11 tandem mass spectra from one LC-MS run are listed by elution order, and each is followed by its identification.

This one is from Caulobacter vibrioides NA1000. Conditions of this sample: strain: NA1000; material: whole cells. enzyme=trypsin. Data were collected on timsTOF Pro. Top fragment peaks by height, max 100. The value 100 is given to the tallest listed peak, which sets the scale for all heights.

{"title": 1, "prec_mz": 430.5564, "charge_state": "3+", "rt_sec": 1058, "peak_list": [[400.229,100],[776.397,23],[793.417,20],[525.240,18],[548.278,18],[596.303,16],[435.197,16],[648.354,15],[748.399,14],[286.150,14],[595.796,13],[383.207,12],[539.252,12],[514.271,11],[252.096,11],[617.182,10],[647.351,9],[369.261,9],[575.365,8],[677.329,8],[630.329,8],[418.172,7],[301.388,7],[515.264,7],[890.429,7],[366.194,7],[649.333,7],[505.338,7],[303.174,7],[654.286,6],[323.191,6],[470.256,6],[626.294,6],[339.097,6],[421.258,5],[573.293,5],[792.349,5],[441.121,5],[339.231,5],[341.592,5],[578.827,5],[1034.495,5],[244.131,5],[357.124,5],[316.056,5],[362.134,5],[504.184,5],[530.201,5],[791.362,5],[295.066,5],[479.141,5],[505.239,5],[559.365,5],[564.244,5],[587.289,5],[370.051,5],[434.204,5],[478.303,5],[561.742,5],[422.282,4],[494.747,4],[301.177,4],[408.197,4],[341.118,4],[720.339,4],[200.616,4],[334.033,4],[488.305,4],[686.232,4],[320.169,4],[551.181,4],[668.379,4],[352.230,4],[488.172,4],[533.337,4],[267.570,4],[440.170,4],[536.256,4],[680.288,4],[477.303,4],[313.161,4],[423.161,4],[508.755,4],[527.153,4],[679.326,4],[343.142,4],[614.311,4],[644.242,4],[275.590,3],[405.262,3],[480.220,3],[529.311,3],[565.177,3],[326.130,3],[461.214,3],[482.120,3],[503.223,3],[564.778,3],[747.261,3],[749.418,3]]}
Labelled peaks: y3 at 400.229, b6 at 776.397, int(LRYD) at 548.278, y9++ iso1 at 596.303, int(RYD) at 435.197, a6 at 748.399, y2-NH3 at 286.150, y9++ at 595.796, y3-NH3 at 383.207, y8++ at 539.252, y4 at 514.271, b5 at 647.351, b3 at 369.261, b5-NH3 at 630.329, b7 at 890.429, y2 at 303.174, y5-NH3 at 626.294, y9-NH3++ at 587.289, y3++ at 200.616, b3-NH3 at 352.230, y5-H2O++ at 313.161, y7++ at 461.214
Top hit: VLRYDENPQR, 0.99
Taxon: Caulobacter vibrioides

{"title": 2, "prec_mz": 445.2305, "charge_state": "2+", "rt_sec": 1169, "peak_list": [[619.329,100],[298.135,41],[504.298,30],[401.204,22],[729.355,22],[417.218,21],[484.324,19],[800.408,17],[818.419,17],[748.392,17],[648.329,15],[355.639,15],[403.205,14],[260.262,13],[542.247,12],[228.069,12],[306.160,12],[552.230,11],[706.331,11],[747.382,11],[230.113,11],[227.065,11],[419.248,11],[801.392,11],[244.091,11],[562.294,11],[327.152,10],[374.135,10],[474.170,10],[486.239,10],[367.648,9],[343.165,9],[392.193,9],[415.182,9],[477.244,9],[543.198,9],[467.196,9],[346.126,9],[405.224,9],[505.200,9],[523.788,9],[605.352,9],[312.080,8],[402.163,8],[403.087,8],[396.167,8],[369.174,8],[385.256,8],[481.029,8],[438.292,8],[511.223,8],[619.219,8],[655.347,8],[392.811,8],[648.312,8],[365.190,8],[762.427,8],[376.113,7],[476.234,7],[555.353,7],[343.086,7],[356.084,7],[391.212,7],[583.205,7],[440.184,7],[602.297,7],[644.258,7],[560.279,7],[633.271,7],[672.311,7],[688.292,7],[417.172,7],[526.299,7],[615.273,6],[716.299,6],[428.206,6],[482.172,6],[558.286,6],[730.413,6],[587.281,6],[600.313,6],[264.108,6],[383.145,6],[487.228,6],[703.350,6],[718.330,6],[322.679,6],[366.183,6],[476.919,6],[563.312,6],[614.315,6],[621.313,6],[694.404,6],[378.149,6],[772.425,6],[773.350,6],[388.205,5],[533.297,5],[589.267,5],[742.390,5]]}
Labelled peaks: y5 at 619.329, y4 at 504.298, y7-NH3++ at 401.204, y7-H2O at 800.408, y7 at 818.419, y2 at 306.160, y6 at 747.382, y7-NH3 at 801.392, y3 at 405.224, y6-H2O++ at 365.190, y5-NH3 at 602.297, y3-NH3 at 388.205
Top hit: AAQDVVMR, 0.99
Taxon: Caulobacter vibrioides

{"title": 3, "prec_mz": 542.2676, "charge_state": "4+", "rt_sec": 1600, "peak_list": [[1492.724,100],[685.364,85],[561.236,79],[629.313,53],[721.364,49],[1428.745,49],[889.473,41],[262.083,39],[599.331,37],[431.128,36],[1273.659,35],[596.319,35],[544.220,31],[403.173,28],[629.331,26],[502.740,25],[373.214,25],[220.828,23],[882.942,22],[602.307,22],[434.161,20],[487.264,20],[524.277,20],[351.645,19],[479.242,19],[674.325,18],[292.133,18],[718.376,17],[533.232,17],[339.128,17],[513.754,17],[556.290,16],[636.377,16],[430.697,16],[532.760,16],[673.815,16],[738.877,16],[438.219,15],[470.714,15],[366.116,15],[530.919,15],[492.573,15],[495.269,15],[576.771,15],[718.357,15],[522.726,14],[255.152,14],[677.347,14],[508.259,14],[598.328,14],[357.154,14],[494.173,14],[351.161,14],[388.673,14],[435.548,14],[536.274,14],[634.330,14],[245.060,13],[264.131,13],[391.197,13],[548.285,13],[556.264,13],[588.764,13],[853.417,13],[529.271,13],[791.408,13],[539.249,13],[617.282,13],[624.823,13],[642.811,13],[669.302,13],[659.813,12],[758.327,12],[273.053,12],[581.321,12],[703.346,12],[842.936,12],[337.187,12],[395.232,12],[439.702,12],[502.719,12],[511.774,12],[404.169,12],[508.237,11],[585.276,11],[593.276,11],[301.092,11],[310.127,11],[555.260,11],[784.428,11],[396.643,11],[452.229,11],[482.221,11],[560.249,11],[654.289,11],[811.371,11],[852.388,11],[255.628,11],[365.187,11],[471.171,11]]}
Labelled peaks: y14 at 1492.724, y6 at 685.364, b5 at 561.236, a2 at 262.083, y11++ at 596.319, b3 at 403.173, y13+++ at 479.242, b6 at 674.325, y13++ at 718.357, y5 at 598.328, y7 at 784.428, int(HSNI) at 452.229
Top hit: C[Carbamidomethyl]ELTGIGPM[Oxidation]VGHNVSHSNIK, 0.90
Taxon: Caulobacter vibrioides

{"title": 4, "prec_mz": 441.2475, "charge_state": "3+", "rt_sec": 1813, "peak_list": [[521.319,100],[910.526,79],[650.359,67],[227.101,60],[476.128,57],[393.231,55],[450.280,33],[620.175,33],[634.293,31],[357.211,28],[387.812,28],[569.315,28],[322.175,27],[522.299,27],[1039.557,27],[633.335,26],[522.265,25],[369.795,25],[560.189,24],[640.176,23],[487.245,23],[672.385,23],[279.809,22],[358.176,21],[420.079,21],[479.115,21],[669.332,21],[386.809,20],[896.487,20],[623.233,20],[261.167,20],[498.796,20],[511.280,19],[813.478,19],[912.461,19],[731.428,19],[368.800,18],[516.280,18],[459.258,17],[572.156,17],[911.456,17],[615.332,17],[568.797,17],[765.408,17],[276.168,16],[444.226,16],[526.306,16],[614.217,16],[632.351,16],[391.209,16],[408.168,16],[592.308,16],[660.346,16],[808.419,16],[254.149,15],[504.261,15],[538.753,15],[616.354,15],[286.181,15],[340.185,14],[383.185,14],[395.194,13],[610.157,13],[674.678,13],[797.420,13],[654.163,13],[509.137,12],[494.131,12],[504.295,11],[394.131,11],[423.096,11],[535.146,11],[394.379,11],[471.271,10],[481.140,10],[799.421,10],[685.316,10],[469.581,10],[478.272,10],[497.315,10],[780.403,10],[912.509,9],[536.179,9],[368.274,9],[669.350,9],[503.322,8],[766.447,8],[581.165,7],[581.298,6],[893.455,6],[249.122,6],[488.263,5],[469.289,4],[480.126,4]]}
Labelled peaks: y4 at 521.319, y7 at 910.526, y5 at 650.359, y3 at 450.280, int(PEI-H2O) at 322.175, y8 at 1039.557, y5-NH3 at 633.335, y4++ at 261.167, y8-H2O++ at 511.280, y9++ at 568.797, y5-H2O at 632.351, b5-H2O++ at 254.149, int(PEI) at 340.185, b4-NH3 at 395.194, y6 at 797.420, y4-NH3 at 504.295, y6-NH3 at 780.403
Top hit: GKPEIFEAFRK, 0.99
Taxon: Caulobacter vibrioides

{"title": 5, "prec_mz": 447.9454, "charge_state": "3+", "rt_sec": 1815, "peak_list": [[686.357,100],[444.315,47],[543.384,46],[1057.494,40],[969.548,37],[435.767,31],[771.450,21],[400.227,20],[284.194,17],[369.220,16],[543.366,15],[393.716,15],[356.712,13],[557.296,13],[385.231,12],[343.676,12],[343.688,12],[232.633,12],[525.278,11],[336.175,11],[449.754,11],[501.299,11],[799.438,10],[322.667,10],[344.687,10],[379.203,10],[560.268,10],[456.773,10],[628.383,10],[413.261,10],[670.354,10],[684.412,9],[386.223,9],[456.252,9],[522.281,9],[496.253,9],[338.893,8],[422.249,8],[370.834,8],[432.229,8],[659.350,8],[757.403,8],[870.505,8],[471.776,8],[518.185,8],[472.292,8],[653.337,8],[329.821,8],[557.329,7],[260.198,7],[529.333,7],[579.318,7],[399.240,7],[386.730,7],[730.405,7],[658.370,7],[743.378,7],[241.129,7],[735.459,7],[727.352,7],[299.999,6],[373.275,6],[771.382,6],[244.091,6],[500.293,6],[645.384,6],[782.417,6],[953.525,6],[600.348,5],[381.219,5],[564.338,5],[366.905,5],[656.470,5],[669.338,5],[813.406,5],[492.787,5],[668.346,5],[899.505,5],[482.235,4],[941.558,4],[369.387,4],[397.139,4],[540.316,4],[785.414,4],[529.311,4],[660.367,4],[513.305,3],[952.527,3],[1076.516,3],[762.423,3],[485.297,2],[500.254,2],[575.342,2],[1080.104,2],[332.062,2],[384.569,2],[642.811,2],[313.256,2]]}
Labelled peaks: b7 at 686.357, y4 at 444.315, y5 at 543.384, b10 at 969.548, a8 at 771.450, b8++ at 400.227, int(IVA) at 284.194, b3-NH3 at 369.220, b7++ at 343.688, b9++ at 449.754, b8 at 799.438, y8-NH3++ at 413.261, y2 at 260.198, b2-NH3 at 241.129, y3 at 373.275, int(GGE) at 244.091, b5 at 500.293, b8-NH3 at 782.417, y6 at 656.470, b7-NH3 at 669.338, b7-H2O at 668.346, a10 at 941.558, b10-NH3 at 952.527
Top hit: TRKGGGEIVALLK, 0.99
Taxon: Caulobacter vibrioides

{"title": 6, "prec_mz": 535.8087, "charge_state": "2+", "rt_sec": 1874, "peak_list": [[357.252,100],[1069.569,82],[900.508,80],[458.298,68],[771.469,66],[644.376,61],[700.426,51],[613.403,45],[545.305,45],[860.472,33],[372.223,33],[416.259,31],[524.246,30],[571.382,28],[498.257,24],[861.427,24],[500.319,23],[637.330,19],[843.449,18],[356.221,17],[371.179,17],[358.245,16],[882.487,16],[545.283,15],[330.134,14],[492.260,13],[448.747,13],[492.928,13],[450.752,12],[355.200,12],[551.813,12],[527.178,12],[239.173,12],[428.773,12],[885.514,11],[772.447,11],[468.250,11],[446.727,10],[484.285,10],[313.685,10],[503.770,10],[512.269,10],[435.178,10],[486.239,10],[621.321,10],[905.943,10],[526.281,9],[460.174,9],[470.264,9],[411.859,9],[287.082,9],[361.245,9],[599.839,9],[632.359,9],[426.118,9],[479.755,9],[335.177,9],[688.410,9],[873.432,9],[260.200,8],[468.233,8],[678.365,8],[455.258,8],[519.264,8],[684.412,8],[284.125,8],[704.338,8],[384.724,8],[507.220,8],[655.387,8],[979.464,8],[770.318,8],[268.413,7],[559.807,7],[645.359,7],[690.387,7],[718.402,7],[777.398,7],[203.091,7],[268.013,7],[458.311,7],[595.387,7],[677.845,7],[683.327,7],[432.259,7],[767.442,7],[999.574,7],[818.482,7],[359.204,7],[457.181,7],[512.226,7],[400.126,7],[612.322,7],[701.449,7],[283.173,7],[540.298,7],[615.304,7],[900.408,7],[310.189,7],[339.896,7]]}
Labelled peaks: y3 at 357.252, y8 at 900.508, y4 at 458.298, y7 at 771.469, y6 at 700.426, y5 at 571.382, y8-H2O at 882.487, int(EAE) at 330.134, y8++ at 450.752, y2 at 260.200, y9 at 999.574
Top hit: AVEAELTPLK, 0.99
Taxon: Caulobacter vibrioides

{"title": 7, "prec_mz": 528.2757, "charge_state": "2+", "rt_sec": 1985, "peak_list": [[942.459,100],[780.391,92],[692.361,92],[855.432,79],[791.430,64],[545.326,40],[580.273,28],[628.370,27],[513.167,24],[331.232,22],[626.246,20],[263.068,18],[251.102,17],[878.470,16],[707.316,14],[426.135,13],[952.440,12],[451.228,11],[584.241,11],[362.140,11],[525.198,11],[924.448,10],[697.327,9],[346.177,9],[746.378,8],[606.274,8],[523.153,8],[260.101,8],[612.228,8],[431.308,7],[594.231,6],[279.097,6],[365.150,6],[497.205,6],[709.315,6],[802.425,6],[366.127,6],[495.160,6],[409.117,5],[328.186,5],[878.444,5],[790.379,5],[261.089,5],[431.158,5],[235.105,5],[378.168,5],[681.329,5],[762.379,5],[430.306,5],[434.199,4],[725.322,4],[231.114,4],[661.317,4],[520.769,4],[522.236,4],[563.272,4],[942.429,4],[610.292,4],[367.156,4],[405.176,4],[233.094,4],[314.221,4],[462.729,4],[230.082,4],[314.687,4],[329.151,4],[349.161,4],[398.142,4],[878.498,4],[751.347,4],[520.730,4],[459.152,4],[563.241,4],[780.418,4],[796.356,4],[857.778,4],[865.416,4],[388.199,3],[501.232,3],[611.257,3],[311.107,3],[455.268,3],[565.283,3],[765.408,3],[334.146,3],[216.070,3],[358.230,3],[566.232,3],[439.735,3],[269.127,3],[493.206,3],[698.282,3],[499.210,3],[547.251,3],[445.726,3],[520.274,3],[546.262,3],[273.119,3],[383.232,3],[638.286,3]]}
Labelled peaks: y8 at 942.459, y6 at 692.361, y7 at 855.432, y7-CH4SO at 791.430, y5 at 545.326, int(SYM[Oxidation]D) at 513.167, y3 at 331.232, b5 at 626.246, b6-H2O at 707.316, int(YM[Oxidation]DV) at 525.198, y8-H2O at 924.448, b3-H2O at 346.177, int(DVL) at 328.186, y4 at 430.306, b6 at 725.322, b6-CH4SO at 661.317, y8-H2O++ at 462.729, b4-H2O at 493.206
Top hit: LSYM[Oxidation]DVLAK, 0.99
Taxon: Caulobacter vibrioides

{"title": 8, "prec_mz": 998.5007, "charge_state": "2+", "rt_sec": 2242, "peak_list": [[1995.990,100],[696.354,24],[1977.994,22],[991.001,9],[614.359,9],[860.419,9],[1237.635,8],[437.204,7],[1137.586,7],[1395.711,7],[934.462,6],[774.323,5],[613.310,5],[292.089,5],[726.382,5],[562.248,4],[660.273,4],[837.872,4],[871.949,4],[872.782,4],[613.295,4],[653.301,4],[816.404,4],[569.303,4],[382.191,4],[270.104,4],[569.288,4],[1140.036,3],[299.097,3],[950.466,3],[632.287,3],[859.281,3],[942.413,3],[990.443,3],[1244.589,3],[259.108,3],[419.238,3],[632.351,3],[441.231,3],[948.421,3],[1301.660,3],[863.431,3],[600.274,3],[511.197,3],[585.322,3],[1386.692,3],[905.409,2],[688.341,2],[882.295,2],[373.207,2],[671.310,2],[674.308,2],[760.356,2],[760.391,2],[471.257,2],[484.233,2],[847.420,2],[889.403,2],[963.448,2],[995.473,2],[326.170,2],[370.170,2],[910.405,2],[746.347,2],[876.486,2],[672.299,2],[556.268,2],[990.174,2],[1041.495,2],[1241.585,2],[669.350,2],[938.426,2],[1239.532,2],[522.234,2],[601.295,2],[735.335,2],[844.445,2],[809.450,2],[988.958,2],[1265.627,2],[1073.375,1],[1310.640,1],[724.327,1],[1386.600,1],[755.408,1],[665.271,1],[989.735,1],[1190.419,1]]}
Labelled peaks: precursor at 1995.990, y6 at 696.354, b8 at 860.419, y11 at 1237.635, b4-NH3 at 437.204, y13 at 1395.711, y17++ at 934.462, b6 at 688.341, y3 at 373.207, b6-NH3 at 671.310, y4-H2O at 484.233, b10-NH3 at 1041.495, b5 at 601.295, y7 at 809.450
Top hit: QPLDFSATPTEIPPEEPK, 0.90
Taxon: Caulobacter vibrioides

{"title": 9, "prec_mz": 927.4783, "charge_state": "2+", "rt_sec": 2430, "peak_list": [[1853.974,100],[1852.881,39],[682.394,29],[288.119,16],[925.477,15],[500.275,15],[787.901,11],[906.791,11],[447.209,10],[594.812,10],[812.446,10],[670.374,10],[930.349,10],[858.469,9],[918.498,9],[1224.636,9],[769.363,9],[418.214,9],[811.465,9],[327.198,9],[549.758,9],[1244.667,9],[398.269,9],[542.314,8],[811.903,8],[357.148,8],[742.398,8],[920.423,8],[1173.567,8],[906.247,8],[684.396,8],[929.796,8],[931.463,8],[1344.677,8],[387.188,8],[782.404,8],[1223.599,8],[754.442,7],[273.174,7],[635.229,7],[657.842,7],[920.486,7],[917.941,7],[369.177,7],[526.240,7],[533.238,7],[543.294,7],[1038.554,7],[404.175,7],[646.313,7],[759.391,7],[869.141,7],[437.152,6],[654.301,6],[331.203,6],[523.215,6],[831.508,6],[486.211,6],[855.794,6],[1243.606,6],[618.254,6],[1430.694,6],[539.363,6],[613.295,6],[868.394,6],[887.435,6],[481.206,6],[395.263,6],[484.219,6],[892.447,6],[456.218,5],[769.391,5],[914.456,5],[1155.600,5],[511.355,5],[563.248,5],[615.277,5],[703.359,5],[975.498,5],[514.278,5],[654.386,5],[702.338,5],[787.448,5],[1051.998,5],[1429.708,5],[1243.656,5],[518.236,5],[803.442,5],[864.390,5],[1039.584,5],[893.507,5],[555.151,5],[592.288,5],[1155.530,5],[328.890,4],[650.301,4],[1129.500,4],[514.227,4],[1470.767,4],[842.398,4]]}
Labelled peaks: y6 at 682.394, b3 at 288.119, y9 at 925.477, b5 at 500.275, b4 at 387.188, b4-H2O at 369.177, y10 at 1038.554, b6-H2O at 613.295, b7 at 702.338, b12-NH3 at 1155.530
Top hit: ATDVLMANLDGAPLAEPR, 0.90
Taxon: Caulobacter vibrioides

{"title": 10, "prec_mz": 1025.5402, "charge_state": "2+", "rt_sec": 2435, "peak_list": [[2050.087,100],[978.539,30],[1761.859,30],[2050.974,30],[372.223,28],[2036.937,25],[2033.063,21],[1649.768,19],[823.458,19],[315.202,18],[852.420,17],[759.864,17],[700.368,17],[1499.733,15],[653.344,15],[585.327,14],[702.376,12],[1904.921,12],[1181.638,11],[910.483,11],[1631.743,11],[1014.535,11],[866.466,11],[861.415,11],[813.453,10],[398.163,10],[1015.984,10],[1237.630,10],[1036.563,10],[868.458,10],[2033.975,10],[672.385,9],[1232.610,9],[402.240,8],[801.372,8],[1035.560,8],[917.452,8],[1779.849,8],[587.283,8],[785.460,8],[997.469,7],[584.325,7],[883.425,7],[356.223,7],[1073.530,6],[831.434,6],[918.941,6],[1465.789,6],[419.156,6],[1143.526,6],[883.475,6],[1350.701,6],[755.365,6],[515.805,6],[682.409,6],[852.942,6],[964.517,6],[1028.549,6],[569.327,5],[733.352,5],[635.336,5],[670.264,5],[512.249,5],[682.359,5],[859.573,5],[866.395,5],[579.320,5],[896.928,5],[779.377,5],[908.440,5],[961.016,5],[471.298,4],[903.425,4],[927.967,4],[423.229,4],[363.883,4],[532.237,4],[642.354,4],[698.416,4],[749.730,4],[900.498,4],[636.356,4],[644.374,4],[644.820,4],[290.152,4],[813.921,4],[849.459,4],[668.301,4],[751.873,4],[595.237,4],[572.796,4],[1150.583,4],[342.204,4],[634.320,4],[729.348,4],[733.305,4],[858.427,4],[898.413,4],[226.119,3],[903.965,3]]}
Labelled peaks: y10 at 978.539, y3 at 372.223, b7 at 700.368, b8 at 813.453, y13 at 1237.630, y11 iso1 at 1036.563, y11 at 1035.560, b6 at 587.283, a8 at 785.460, y14 at 1350.701, b5-H2O at 512.249, b7-H2O at 682.359, y6 at 642.354, b9 at 900.498, y12 at 1150.583
Top hit: MIGDLGLLSDGPPAAQAAPQK, 0.90
Taxon: Caulobacter vibrioides
Further peaks fit a co-eluting peptide: ALMHSLGLSAYSGETMLAAQ/2 at m/z 1026.00, with y6 at 634.320, b6 at 653.344, b9 at 910.483, b16 at 1649.768, b19 at 1904.921

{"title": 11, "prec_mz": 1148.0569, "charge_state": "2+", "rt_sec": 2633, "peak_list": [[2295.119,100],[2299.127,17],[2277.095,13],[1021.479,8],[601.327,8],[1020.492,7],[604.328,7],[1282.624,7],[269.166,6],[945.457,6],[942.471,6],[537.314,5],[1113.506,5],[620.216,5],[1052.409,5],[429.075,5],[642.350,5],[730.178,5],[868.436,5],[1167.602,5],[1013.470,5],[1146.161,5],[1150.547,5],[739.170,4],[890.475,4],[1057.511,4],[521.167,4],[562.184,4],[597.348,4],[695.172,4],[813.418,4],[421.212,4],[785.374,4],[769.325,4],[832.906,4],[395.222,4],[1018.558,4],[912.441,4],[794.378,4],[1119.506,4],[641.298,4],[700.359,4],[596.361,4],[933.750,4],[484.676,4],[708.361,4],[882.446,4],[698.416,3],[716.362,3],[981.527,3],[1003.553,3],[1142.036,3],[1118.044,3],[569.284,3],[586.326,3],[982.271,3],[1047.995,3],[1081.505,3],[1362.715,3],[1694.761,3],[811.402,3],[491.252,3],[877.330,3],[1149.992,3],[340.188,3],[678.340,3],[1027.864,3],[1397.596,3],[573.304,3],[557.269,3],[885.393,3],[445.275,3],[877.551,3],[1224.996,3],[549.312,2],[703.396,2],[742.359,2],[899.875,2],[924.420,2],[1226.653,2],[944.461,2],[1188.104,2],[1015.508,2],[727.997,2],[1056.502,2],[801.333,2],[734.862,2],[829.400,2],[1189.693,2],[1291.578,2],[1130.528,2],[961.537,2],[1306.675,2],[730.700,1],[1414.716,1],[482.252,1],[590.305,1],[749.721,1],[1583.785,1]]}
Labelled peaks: precursor at 2295.119, y5 at 601.327, y18++ at 1020.492, b12 at 1282.624, y8 at 942.471, b11 at 1167.602, y9 at 1013.470, y7 at 813.418, b9 at 882.446, y6 at 716.362, b10 at 981.527, b16 at 1694.761, b5 at 482.252
Top hit: AIAPELSEAVWDAEPDPLTDR, 0.90
Taxon: Caulobacter vibrioides